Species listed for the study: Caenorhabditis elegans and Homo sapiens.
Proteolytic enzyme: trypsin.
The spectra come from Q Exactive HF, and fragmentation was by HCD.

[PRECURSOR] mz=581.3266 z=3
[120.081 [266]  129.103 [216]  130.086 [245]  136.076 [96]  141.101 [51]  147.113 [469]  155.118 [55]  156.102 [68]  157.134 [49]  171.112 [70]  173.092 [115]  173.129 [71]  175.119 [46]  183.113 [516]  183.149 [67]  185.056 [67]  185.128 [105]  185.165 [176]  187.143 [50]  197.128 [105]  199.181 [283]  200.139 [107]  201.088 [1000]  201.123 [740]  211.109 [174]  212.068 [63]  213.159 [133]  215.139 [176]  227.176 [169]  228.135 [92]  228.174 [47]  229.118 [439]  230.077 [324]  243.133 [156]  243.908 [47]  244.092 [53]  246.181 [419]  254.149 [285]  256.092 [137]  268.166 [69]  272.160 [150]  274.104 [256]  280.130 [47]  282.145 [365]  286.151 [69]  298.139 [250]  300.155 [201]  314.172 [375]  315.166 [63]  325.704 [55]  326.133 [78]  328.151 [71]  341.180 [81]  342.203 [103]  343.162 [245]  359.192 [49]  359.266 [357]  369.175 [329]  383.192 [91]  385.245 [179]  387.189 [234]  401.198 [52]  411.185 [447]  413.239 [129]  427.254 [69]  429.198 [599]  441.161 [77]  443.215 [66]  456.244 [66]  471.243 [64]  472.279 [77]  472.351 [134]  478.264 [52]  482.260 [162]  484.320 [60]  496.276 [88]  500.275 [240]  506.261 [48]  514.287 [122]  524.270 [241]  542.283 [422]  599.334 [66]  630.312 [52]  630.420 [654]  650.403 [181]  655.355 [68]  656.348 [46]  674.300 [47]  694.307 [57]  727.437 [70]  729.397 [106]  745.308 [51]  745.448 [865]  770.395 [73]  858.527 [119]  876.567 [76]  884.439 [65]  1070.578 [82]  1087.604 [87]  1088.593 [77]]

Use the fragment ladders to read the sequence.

For precursor m/z 581.3266 and charge 3+: neutral mass 1740.958 Da.

With water plus a proton (19.018) as the starting point, the y ladder from the C-terminus reads:
y1 147.113: +128.095 = K
y2 246.181: +99.068 = V
y3 359.266: +113.085 = L/I
y4 472.351: +113.085 = L/I
y6 630.420: +158.069 = a gap (could be A + S, or G + T, in either order)
y7 745.448: +115.028 = D
y8 858.527: +113.079 = L/I
y10 1087.604: +229.077 = a gap (could be D + N, in either order)
MH+ minus the last y ion: 654.36 = an unresolved gap

Take a proton (1.007) as the start and read the b series from the N-terminus:
b2 229.118: +228.111 = a gap (could be D + L/I, or E + V, or M + P, in either order)
b3 300.155: +71.037 = A
b4 429.198: +129.043 = E
b5 542.283: +113.085 = L/I
b7 770.395: +228.112 = a gap (could be D + L/I, or E + V, or M + P, in either order)
b8 884.439: +114.044 = N

Across the two ladders, b 542.283 to the complement of y 1087.604: 113.09 = L/I
Across the two ladders, b 770.395 to the complement of y 1087.604: 115.03 = D

Putting the steps together: [228.111]AELLDNLD[158.069]LLVK. This is not a full sequence. Any L could be I.

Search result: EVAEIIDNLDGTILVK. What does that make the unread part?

Gap 228.111 -> EV (228.111)
Gap 158.069 -> GT (158.069)
Whole peptide: calculated 1740.951 Da, measured 1740.958.

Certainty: very high, 99%
Peak identities:
147.113,y1 +K
246.181,y2 +V
359.266,y3 +L
472.351,y4 +I
630.420,y6 +GT
745.448,y7 +D
858.527,y8 +L
1087.604,y10 +DN
229.118,b2 +EV
300.155,b3 +A
429.198,b4 +E
542.283,b5 +I
770.395,b7 +ID
884.439,b8 +N
129.103,y1-H2O
130.086,y1-NH3
727.437,y7-H2O
1070.578,y10-NH3
211.109,b2-H2O
282.145,b3-H2O
411.185,b4-H2O
524.270,b5-H2O
201.123,a2
272.160,a3
514.287,a5
171.112,VA internal
173.092,AE-CO internal
185.165,LV-CO internal
187.143,TI-CO internal
197.128,TI-H2O internal
199.181,II-CO internal
200.139,NL-CO internal
201.088,AE internal
213.159,LV internal
215.139,TI internal
227.176,II internal
228.135,NL internal
230.077,DN internal
243.133,EI internal
256.092,DGT-H2O internal
274.104,DGT internal
314.172,AEI internal
342.203,IID internal
343.162,IDN internal
385.245,GTIL internal
387.189,LDGT internal
413.239,VAEI internal
427.254,AEII internal
456.244,IIDN internal
471.243,EIID internal